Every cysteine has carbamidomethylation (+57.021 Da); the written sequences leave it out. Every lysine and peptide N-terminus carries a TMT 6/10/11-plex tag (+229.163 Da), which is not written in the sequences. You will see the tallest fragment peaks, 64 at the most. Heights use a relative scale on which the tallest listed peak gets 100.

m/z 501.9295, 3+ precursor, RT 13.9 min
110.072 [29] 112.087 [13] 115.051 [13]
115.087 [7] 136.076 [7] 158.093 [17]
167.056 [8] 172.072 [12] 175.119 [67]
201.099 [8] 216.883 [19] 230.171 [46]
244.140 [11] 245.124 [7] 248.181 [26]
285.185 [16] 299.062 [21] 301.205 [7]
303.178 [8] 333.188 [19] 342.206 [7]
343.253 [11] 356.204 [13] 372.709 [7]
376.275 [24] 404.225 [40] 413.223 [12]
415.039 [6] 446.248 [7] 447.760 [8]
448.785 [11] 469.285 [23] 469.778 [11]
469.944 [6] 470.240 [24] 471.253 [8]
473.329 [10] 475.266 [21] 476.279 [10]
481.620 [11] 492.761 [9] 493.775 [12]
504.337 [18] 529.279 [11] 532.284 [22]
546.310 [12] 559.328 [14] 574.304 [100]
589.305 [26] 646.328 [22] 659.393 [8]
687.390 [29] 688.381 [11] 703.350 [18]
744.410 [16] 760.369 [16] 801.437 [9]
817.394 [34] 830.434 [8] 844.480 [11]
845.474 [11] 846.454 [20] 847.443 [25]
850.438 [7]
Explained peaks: 175.119 -> y1+ | 333.188 -> y3+ | 404.225 -> y4+ | 475.266 -> y5+ | 532.284 -> y6+ | 589.305 -> y7+ | 646.328 -> y8+ | 703.350 -> y9+ | 760.369 -> y10+ | 817.394 -> y11+ | 574.304 -> b4+ | 687.390 -> b5+ | 744.410 -> b6+ | 801.437 -> b7+ | 158.093 -> y1-NH3+ | 546.310 -> a4+ | 659.393 -> a5+ | 115.051 -> int GG | 172.072 -> int GGG | 112.087 -> R-NH3 immonium | 230.171 -> cleaved tag
Peptide call: GSEALGGGGGGAAGTR
Probability correct: 99%
Could also be: none in contention
Molecular formula: C57[13C]4H103N20[15N]O23
Precursor error: +1.8 ppm
Bonds covered: 11 of 15
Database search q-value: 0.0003
Protein: Sodium- and chloride-dependent GABA transporter 3 (Slc6a11, P31647)
Neutral mass: 1502.767 Da

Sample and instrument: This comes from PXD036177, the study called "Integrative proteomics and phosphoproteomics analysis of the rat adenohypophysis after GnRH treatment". Sample organism: Rattus norvegicus. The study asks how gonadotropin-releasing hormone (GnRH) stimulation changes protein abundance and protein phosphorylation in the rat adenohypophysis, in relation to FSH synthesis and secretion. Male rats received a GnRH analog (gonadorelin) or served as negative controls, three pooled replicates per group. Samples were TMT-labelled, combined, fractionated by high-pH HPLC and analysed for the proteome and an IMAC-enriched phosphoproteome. Sample details: material: adenohypophysis; multiplexed conditions: negative control and GnRH (gonadorelin) treated. Proteolysis was carried out with trypsin. Precursors were fragmented using HCD; instrument: Q Exactive HF.